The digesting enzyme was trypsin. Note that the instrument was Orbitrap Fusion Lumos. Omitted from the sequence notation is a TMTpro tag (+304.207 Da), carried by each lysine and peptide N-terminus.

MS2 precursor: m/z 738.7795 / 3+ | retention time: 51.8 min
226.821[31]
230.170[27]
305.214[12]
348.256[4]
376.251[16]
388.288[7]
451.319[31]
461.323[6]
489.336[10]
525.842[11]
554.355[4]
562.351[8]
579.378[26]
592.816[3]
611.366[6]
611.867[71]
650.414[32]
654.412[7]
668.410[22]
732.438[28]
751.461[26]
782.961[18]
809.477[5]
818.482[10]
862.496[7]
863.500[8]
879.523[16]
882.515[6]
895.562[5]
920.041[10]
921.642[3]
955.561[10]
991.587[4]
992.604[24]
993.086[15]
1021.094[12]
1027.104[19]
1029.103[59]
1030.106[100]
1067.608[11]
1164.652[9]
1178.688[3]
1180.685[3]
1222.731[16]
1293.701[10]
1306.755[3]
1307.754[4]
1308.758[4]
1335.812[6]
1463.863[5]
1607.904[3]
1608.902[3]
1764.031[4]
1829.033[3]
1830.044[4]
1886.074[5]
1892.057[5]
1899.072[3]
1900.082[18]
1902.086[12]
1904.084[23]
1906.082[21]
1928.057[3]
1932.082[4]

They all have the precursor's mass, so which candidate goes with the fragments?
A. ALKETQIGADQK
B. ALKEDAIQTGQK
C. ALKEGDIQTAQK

The answer is C. Match counts for b and y ions: 14 for A, 14 for B and 26 for C.

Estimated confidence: confident, 99%
Marked peaks: 305.214 [tag ion], 348.256 [a1], 376.251 [b1], 451.319 [y1], 461.323 [b3(2+)], 489.336 [b2], 525.842 [b4(2+)], 554.355 [b5(2+)], 562.351 [y2-NH3], 579.378 [y2], 611.867 [b6(2+)], 650.414 [y3], 668.410 [b7(2+)], 732.438 [b8(2+)], 751.461 [y4], 782.961 [b9(2+)], 809.477 [b10-H2O(2+)], 818.482 [b10(2+)], 862.496 [y5-NH3], 863.500 [y10(2+)], 879.523 [y5], 882.515 [b11(2+)], 920.041 [y11(2+)], 921.642 [b3], 992.604 [y6], 1164.652 [y8], 1222.731 [b6], 1293.701 [y9], 1335.812 [b7], 1463.863 [b8], 1764.031 [b11]